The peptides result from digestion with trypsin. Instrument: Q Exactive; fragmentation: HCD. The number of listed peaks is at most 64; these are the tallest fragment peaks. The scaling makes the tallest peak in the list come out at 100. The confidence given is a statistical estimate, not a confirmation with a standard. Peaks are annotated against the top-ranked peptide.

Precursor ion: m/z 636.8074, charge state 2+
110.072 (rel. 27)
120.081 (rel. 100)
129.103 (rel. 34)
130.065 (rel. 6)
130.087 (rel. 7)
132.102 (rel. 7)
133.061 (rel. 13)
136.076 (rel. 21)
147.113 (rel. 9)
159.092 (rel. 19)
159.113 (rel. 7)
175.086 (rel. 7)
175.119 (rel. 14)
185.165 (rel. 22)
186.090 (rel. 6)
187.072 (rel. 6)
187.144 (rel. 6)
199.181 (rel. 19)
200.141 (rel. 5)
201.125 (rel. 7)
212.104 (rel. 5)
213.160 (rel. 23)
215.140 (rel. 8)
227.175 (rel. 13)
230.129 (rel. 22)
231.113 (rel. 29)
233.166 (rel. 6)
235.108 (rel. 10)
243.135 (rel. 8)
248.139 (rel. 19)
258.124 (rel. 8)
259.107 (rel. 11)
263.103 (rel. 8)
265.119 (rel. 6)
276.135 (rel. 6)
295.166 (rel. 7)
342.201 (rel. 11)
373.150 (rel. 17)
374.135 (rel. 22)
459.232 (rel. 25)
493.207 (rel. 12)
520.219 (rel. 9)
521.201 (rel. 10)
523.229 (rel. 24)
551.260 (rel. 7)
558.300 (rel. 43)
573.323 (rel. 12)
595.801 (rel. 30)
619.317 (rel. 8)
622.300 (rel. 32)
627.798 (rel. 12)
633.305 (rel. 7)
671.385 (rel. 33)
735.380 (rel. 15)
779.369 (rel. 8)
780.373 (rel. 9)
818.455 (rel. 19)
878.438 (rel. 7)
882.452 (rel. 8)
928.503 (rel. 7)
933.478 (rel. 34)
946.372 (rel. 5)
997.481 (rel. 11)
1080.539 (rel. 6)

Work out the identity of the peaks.
immonium F (120.08), y1 (175.12), a2 (248.14), b2-H2O (258.12), b2-NH3 (259.11), b2 (276.14), b3-H2O (373.15), b3-NH3 (374.14), y4-CH4SO (459.23), b4-H2O (520.22), b4-NH3 (521.20), y4 (523.23), y5-CH4SO (558.30), y5 (622.30), prec-H2O^2+ (627.80), b5-H2O (633.31), y6-CH4SO (671.39), y6 (735.38), y7-CH4SO (818.46), y7 (882.45), y8-CH4SO (933.48), y8 (997.48)

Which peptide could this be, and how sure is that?
QFDFLVNSM(+15.99)R (99%)

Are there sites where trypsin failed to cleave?
The peptide contains none.

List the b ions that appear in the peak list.
b2.

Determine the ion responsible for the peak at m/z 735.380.
mz=735.380; ion=y6; description=the last 6 residues (LVNSMR), charge 1+